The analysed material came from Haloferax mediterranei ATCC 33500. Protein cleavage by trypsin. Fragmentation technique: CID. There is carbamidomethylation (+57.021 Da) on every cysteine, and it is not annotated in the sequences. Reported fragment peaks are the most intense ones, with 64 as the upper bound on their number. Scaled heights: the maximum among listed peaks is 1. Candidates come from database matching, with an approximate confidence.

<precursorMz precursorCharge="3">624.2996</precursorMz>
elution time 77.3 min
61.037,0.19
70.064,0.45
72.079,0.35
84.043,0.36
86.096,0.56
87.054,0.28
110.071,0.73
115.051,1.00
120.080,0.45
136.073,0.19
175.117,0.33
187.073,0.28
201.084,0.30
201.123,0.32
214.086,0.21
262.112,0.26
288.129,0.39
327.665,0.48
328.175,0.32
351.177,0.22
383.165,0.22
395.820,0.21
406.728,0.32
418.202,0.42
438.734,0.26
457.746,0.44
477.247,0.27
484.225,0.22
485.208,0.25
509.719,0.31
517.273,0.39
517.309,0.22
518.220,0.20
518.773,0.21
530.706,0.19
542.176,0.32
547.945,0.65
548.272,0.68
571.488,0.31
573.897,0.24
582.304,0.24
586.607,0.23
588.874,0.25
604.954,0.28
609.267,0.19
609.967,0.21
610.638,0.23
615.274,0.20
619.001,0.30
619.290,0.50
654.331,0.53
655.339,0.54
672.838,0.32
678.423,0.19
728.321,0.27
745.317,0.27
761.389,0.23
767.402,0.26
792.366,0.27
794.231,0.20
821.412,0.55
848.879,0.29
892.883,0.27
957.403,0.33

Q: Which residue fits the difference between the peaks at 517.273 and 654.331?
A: They sit 137.058 apart, and that matches histidine (H) (residue mass 137.059).

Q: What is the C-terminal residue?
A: Arginine [R].

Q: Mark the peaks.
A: b1 115.051 | Imm-H 110.071 | y13³⁺ 547.945 | Imm-L/I 86.096 | y13²⁺ 821.412 | y5 654.331 | y5²⁺ 327.665 | Imm-P 70.064 | Imm-F 120.080 | y7²⁺ 457.746 | y3 418.202 | y4 517.273 | Imm-E-H2O 84.043 | Imm-V 72.079 | y1 175.117 | b8 957.403 | b14²⁺ 848.879 | a1 87.054 | y6 767.402 | int(HVN) 351.177

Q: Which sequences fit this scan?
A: [+43.0058]-ADPDRPFDFLHVNER (probable)